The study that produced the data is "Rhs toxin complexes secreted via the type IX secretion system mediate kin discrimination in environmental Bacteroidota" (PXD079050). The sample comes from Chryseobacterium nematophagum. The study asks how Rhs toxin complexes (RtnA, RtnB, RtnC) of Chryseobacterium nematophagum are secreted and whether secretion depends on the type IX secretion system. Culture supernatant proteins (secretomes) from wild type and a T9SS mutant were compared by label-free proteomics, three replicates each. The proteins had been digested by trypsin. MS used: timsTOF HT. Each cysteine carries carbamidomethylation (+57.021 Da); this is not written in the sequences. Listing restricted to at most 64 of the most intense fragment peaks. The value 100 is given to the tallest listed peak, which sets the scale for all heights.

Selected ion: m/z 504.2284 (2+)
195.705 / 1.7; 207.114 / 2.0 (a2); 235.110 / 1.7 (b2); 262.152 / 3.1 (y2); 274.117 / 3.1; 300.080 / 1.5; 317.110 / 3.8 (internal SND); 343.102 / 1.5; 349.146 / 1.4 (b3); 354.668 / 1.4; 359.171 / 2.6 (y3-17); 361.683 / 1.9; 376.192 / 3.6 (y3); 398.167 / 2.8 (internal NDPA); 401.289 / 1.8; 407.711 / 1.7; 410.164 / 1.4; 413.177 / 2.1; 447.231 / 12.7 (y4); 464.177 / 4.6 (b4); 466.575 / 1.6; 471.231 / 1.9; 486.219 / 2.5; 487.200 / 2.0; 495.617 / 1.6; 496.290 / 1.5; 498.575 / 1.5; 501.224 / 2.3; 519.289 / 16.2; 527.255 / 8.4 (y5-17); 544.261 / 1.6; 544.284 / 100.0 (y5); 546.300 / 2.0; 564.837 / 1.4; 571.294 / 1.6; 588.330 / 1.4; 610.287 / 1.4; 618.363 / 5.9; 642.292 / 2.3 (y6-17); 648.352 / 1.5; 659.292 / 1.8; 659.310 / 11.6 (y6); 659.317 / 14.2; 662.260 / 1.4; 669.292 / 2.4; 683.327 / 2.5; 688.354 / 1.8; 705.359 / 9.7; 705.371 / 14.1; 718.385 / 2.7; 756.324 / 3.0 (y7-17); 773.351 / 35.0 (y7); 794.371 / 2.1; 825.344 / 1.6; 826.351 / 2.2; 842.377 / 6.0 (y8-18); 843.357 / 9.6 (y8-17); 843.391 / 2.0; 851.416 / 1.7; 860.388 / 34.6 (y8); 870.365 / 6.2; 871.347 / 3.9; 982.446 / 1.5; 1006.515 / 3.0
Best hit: FSNDPANSR
Confidence: secure
Formula: C41H62N14O16; Share of listed intensity explained: 64%; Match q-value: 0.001; Measured neutral mass: 1006.442 Da; Order not shown by the fragments: S8-R9